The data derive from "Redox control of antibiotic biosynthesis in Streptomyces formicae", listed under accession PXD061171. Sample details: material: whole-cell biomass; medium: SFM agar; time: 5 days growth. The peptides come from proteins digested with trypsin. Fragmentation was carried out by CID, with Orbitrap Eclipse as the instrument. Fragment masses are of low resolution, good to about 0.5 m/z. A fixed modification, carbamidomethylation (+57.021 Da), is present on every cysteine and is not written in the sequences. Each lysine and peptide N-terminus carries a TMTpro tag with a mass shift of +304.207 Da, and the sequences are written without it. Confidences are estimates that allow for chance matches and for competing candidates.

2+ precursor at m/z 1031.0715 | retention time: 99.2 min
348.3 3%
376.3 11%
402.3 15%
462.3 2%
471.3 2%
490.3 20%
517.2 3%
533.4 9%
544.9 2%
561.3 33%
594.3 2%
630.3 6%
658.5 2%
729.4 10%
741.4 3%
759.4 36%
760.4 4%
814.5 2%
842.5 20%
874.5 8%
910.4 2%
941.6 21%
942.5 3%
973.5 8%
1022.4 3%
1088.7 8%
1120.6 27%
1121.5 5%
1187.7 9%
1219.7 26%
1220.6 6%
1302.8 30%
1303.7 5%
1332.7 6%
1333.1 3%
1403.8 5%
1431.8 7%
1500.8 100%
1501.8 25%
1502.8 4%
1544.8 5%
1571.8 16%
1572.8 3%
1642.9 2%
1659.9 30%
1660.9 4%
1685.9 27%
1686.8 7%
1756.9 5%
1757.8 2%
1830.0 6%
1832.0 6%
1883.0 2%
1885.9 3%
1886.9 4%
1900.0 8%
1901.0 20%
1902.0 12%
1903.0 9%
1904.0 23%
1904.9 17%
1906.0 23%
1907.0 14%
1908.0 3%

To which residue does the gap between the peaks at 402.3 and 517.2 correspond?
The difference is 114.9, which corresponds to aspartate (D), residue mass 115.0.

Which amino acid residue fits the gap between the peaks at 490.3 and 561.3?
gap=71.0; residue=alanine (A); residue mass=71.0

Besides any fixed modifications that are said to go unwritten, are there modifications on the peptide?
No, nothing to report.

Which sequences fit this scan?
ANAPAIVFVDEIDAVGR (confidence 99%)

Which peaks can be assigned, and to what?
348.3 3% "a1"
376.3 11% "b1"
402.3 15% "y4"
462.3 2% "a2"
471.3 2% "unknown"
490.3 20% "b2"
517.2 3% "y5"
533.4 9% "a3"
544.9 2% "unknown"
561.3 33% "b3"
594.3 2% "unknown"
630.3 6% "y6"
658.5 2% "b4"
729.4 10% "b5"
741.4 3% "y7-H2O"
759.4 36% "y7"
760.4 4% "y7 M+1"
814.5 2% "a6"
842.5 20% "b6"
874.5 8% "y8"
910.4 2% "unknown"
941.6 21% "b7"
942.5 3% "b7 M+1"
973.5 8% "y9"
1022.4 3% "unknown"
1088.7 8% "b8"
1120.6 27% "y10"
1121.5 5% "y10 M+1"
1187.7 9% "b9"
1219.7 26% "y11"
1220.6 6% "y11 M+1"
1302.8 30% "b10"
1303.7 5% "b10 M+1"
1332.7 6% "y12"
1333.1 3% "unknown"
1403.8 5% "unknown"
1431.8 7% "b11"
1500.8 100% "y14"
1501.8 25% "y14 M+1"
1502.8 4% "unknown"
1544.8 5% "b12"
1571.8 16% "y15"
1572.8 3% "y15 M+1"
1642.9 2% "b13-NH3"
1659.9 30% "b13"
1660.9 4% "b13 M+1"
1685.9 27% "y16"
1686.8 7% "y16 M+1"
1756.9 5% "unknown"
1757.8 2% "unknown"
1830.0 6% "b15"
1832.0 6% "unknown"
1883.0 2% "unknown"
1885.9 3% "unknown"
1886.9 4% "b16"
1900.0 8% "unknown"
1901.0 20% "unknown"
1902.0 12% "unknown"
1903.0 9% "unknown"
1904.0 23% "unknown"
1904.9 17% "unknown"
1906.0 23% "unknown"
1907.0 14% "unknown"
1908.0 3% "unknown"